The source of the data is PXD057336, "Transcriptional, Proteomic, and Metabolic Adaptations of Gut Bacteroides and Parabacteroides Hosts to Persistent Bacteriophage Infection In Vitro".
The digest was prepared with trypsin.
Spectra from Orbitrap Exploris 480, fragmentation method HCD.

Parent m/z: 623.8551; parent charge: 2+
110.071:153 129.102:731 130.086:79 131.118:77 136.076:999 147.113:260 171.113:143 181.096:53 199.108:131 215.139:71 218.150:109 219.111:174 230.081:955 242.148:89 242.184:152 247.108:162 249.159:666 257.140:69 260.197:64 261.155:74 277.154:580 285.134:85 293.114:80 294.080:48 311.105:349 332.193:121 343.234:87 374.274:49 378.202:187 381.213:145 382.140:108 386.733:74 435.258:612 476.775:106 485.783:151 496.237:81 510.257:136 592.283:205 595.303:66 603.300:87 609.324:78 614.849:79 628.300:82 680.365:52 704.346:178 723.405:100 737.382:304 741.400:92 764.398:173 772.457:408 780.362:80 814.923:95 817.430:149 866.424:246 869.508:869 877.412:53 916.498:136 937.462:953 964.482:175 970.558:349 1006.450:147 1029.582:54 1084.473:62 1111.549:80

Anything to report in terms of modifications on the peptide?
No, nothing to report.

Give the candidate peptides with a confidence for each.
YLTPPSVDVKK
Reliability: 99%

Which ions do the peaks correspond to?
129.10  y1-H2O
130.09  y1-NH3
136.08  Imm-Y
147.11  y1
171.11  int TP-CO
181.10  int TP-H2O
199.11  int TP
215.14  int LT
249.16  a2
277.15  b2
374.27  y3
378.20  b3
386.73  y7++
435.26  y8++
476.78  y9-H2O++
485.78  y9++
496.24  int PPSVD
614.85  parent-H2O++
772.46  y7
869.51  y8
970.56  y9
Probably mixed in: YM[Oxidation]AEGAVEYAK [z=2] - y2 218.15, b2 311.11, y3 381.21, b3 382.14, y4 510.26, y5 609.32, y6 680.37, y7 737.38, y8 866.42, y9 937.46